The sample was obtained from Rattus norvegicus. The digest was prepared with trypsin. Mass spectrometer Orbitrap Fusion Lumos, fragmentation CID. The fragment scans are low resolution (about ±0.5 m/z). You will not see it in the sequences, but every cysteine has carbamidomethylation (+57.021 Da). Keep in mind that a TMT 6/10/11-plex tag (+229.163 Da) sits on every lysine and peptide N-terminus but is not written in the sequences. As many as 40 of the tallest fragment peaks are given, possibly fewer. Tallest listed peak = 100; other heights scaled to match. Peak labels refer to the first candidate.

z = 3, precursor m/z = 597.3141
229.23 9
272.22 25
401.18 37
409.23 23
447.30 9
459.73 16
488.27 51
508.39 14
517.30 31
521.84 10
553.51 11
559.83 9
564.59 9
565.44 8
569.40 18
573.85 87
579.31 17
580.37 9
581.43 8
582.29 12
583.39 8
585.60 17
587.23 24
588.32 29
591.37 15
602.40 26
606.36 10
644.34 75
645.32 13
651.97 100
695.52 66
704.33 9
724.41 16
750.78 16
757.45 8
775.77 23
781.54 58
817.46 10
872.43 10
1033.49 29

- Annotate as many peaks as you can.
  272.22	y2
401.18	y3
488.27	y4
587.23	y5
644.34	y6
757.45	y7
872.43	y8
704.33	b4
817.46	b5
409.23	b5++
459.73	b6++
1033.49	b7
517.30	b7++
573.85	b8++
602.40	b9++
651.97	b10++
695.52	b11++
508.39	b7-H2O++
591.37	p-H2O+++
645.32	y6 M+1

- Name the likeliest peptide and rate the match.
  CLSNLTDIGVSEPR (confidence 0.99)